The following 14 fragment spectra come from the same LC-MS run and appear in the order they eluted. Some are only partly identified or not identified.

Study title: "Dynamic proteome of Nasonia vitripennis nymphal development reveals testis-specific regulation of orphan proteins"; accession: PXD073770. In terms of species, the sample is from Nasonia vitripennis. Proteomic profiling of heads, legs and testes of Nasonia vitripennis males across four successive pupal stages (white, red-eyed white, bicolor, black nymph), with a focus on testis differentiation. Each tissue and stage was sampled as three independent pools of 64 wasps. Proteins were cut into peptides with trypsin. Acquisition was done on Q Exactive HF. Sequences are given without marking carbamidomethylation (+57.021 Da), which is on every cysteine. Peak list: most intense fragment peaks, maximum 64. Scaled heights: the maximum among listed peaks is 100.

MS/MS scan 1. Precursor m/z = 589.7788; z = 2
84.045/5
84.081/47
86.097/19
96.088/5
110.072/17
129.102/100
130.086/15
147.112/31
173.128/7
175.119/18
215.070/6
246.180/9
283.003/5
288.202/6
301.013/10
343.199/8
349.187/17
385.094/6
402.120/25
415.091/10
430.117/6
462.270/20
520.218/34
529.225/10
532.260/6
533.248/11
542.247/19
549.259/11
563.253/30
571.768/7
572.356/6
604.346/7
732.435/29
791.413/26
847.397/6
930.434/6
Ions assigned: nothing assigned
Candidate sequences: none found

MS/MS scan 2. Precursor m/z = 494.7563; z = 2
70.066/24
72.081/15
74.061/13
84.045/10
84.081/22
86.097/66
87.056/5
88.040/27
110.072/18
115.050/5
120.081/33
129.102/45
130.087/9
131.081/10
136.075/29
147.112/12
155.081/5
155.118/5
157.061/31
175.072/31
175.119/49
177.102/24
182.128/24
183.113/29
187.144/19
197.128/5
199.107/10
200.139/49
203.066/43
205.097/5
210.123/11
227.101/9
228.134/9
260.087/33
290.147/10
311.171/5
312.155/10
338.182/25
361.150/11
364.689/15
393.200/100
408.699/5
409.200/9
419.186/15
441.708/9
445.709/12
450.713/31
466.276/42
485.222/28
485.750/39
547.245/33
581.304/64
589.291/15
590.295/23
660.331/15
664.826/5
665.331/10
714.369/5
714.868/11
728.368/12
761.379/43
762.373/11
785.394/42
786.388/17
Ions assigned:
mz,ion
175.119,y1
290.147,y2
419.186,y3
547.245,y4
660.331,y5
761.379,y6
228.134,b2
210.123,b2-H2O
311.171,b3-H2O
312.155,b3-NH3
200.139,a2
485.750,parent-H2O²⁺
72.081,V immonium
74.061,T immonium
84.045,E-H2O immonium
86.097,L/I immonium
88.040,D immonium
Candidate sequences:
1) QVTLQEDR (very likely)
Modifications: none
Calculated monoisotopic mass: 987.4985 Da
Species: Nasonia vitripennis
Order not fixed by the main ion series: Q1-V2
Probable second peptide in the scan: SDGFDKYR (2+), giving b2 203.066, b3 260.087, y2 338.182, y3 466.276, y4 581.304, y5 728.368, y6 785.394

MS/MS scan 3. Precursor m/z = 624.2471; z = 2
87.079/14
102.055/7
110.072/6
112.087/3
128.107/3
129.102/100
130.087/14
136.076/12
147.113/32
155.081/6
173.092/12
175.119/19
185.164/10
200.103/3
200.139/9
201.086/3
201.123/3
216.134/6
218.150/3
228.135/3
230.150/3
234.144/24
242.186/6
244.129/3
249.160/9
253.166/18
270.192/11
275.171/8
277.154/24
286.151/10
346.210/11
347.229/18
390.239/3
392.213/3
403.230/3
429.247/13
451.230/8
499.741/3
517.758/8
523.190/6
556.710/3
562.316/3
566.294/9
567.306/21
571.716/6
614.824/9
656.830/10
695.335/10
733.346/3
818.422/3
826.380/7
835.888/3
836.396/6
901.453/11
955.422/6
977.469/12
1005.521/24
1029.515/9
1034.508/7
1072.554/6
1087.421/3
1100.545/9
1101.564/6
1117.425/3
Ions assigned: nothing assigned
Candidate sequences: none found
A peptide near this m/z would explain some peaks: LRPFSNGEAGAK (2+), giving y1 147.113, y2 218.150, b2 270.192, y3 275.171, y4 346.210, y8 733.346, b8 901.453, y10 977.469, b10 1029.515, b11 1100.545

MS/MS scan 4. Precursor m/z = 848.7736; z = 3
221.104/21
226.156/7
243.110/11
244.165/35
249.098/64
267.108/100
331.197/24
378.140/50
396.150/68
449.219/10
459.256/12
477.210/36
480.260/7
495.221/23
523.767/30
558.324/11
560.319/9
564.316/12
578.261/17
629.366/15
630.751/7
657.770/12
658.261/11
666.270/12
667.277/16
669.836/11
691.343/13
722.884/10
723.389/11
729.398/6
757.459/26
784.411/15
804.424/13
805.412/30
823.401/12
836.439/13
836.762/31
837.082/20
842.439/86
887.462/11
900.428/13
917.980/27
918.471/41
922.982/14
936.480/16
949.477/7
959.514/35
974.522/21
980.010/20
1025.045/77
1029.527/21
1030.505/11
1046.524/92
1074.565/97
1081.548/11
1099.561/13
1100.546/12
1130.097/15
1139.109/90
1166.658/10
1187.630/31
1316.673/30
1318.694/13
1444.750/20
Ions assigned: nothing assigned
Candidate sequences: unknown

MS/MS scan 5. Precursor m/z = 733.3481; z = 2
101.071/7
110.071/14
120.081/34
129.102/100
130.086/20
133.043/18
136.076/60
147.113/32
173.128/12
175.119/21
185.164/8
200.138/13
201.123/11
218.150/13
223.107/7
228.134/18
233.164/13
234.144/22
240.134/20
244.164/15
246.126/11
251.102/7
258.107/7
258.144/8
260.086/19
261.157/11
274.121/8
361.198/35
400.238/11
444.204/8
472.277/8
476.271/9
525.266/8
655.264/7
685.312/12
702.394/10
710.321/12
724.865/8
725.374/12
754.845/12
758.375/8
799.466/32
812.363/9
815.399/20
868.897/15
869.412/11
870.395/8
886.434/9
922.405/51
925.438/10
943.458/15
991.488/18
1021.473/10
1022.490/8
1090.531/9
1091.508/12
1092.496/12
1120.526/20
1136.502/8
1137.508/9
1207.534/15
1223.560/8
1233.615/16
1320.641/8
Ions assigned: nothing assigned
Candidate sequences: no reliable match
A peptide near this m/z would explain some peaks: LNLDRYTDELSK (2+), giving y1 147.113, b2 228.134, y2 234.144, y4 476.271, b8 991.488, b9 1120.526, b10 1233.615, b11 1320.641

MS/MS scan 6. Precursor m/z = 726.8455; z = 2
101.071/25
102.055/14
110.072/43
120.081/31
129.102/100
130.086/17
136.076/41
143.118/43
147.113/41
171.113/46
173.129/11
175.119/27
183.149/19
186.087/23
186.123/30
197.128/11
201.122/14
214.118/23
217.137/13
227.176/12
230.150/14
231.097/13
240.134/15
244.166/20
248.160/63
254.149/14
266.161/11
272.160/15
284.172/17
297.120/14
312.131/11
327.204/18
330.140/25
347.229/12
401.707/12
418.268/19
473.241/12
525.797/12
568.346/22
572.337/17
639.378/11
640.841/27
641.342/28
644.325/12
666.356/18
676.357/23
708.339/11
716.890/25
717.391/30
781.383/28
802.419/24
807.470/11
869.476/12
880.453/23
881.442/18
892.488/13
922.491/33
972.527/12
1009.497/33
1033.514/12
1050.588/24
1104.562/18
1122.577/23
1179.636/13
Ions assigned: nothing assigned
Candidate sequences: unknown
A peptide near this m/z would explain some peaks: VATEKDFLEAVTK (2+), giving y1 147.113, b2 171.113, y2 248.160, b3 272.160, y3 347.229, y4 418.268, b6 644.325, y8 922.491, b9 1033.514, y9 1050.588, b10 1104.562

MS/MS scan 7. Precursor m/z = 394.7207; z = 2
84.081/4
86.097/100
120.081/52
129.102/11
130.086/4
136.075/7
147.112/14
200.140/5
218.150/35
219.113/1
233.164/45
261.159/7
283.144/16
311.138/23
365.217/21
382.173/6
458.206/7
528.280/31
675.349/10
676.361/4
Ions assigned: nothing assigned
Candidate sequences: no peptide assigned

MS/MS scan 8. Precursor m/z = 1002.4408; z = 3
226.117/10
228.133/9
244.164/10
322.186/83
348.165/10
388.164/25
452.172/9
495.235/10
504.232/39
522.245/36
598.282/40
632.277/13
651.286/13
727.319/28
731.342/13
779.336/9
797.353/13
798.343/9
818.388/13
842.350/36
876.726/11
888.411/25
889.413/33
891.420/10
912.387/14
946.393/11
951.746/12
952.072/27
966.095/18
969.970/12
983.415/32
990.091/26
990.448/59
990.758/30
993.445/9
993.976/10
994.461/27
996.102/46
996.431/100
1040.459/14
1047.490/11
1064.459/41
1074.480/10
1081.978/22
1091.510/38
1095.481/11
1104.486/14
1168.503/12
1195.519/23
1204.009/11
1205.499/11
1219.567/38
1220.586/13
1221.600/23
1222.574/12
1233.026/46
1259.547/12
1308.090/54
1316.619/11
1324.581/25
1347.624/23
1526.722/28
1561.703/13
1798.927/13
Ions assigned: nothing assigned
Candidate sequences: no peptide assigned

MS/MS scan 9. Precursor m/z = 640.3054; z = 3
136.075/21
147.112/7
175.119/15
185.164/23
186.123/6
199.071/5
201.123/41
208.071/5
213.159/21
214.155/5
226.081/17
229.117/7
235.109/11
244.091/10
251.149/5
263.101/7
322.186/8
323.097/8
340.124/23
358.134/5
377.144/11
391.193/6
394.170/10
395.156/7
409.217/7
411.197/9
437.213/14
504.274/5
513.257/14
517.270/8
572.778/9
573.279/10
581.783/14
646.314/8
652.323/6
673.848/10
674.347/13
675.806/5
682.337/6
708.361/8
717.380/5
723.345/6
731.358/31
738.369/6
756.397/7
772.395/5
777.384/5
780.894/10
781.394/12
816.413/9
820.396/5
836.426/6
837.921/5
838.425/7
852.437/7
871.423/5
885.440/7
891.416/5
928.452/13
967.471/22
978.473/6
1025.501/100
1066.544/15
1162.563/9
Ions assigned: nothing assigned
Candidate sequences: unidentified

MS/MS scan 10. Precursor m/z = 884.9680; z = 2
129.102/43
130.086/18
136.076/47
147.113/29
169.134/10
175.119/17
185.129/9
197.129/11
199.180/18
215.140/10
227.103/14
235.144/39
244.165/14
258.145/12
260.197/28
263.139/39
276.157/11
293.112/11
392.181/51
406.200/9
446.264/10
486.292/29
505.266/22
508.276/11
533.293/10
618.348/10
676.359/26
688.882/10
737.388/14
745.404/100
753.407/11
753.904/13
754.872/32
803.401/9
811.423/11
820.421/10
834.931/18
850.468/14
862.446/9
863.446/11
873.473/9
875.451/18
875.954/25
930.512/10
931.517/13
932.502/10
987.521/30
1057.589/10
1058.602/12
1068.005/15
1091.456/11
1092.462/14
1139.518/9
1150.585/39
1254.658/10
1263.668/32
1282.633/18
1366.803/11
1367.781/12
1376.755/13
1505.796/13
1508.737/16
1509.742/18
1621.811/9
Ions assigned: nothing assigned
Candidate sequences: not identified

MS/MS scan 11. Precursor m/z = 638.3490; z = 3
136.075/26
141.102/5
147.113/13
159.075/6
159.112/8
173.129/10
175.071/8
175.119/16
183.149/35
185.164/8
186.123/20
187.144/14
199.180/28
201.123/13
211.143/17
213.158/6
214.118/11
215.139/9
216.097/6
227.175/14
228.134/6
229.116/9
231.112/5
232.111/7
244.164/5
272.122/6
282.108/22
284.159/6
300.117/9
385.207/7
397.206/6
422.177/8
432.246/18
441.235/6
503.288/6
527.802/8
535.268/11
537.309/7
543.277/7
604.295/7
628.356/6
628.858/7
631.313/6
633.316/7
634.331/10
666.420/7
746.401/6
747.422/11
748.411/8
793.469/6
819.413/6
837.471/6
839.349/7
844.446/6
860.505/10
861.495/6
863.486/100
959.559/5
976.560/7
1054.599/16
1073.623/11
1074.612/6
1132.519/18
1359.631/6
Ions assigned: nothing assigned
Candidate sequences: no confident match

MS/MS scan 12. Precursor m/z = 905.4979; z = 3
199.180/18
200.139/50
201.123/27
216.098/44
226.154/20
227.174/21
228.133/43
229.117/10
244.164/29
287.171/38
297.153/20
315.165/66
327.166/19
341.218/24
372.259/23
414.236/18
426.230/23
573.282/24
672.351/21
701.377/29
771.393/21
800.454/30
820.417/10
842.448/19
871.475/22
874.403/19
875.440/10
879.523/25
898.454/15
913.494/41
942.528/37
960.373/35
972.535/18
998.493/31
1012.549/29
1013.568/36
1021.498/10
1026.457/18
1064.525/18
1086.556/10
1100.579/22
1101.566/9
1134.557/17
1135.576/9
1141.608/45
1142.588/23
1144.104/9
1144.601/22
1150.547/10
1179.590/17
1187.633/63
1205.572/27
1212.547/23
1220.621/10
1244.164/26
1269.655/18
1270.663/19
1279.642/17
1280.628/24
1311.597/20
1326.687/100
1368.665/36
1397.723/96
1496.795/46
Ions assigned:
mz,ion
1013.568,y18²⁺
1100.579,y20²⁺
1144.104,y21²⁺
1187.633,y22²⁺
1244.164,y23²⁺
228.133,b2
341.218,b3
200.139,a2
1144.601,y21²⁺ isotope
Candidate sequences:
1) NLLSSSSPTRIEIQSLLADRELGSK (toss-up)
Probable second peptide in the scan: SAGVVAGQEVAAVVAEEPK (2+), giving b3 216.098, y2 244.164, b4 315.165, b5 414.236, y5 573.282, y6 672.351, b10 898.454, y9 913.494, y11 1141.608, y13 1326.687, y14 1397.723, y15 1496.795

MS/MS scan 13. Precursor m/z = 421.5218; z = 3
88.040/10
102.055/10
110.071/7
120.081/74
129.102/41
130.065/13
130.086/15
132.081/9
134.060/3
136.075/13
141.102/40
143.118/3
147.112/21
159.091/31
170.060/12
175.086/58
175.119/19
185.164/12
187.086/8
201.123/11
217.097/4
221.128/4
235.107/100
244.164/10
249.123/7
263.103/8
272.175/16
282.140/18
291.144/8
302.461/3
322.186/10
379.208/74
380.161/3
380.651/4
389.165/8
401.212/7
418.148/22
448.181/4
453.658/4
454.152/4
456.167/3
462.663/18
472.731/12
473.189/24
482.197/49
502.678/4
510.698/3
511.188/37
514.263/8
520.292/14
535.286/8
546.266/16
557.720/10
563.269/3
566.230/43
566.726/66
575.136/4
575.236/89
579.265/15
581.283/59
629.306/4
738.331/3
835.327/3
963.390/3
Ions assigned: nothing assigned
Candidate sequences: unidentified

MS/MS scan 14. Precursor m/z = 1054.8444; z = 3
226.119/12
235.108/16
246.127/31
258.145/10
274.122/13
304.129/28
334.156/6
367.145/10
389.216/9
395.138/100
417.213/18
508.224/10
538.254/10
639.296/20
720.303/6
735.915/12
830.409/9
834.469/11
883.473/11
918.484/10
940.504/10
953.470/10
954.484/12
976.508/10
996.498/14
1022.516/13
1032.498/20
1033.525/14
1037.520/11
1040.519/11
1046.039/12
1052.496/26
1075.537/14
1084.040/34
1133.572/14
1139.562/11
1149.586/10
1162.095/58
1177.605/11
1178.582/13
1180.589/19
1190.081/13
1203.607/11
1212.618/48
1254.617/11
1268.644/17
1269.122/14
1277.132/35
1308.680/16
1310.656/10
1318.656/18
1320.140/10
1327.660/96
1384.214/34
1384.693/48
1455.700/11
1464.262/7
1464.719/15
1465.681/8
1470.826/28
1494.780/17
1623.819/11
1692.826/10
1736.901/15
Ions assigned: nothing assigned
Candidate sequences: no peptide assigned